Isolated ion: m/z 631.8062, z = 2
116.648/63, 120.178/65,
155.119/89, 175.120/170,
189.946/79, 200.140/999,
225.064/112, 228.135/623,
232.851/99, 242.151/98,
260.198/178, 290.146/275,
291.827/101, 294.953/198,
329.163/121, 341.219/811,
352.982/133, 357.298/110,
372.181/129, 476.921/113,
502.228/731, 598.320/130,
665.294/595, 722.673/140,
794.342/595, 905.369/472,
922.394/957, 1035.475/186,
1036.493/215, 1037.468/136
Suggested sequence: NLLQEYPDDR (near certain, 99%)
PTMs: none
Error: +3.1 ppm
Share of listed intensity explained: 76%
Backbone bonds with an ion: 7 of 9
Source protein: Disabled homolog 2-interacting protein (DAB2IP, Q5VWQ8)
Position in protein: 537-546
Fragment matches: 175.120: y1+ | 290.146: y2+ | 502.228: y4+ | 665.294: y5+ | 794.342: y6+ | 922.394: y7+ | 1035.475: y8+ | 228.135: b2+ | 341.219: b3+ | 598.320: b5+ | 905.369: y7-NH3+ | 200.140: a2+ | 242.151: internal-LQ

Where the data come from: Source organism: Homo sapiens. The fragments were produced by HCD.